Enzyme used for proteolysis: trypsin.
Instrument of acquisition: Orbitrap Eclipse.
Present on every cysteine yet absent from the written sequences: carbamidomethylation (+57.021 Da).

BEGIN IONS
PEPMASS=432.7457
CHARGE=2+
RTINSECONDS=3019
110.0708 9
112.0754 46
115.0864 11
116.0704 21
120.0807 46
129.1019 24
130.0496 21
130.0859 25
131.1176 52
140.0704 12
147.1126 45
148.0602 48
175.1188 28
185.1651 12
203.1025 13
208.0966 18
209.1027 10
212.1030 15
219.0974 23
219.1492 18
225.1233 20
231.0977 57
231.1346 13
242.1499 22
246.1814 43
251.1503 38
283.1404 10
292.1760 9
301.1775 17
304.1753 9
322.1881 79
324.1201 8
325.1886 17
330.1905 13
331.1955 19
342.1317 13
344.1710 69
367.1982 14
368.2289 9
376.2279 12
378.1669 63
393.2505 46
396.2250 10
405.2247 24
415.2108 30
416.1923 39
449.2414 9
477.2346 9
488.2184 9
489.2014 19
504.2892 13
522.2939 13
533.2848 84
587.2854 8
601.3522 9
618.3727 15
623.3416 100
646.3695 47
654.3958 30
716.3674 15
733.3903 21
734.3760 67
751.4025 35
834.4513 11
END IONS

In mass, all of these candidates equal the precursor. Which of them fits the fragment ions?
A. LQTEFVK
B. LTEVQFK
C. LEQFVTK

Chosen: A (LQTEFVK).

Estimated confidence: very strong, 99%
Fragment assignments: Imm-F (120.0807), y1-H2O+ (129.1019), y1-NH3+ (130.0859), y1+ (147.1126), b2-NH3+ (225.1233), b2+ (242.1499), y2+ (246.1814), b3-H2O+ (325.1886), y6-H2O++ (367.1982), y3-NH3+ (376.2279), internal TEF (378.1669), y3+ (393.2505), internal TEFV (477.2346), y4+ (522.2939), y5+ (623.3416), y6-H2O+ (733.3903), y6-NH3+ (734.3760), y6+ (751.4025)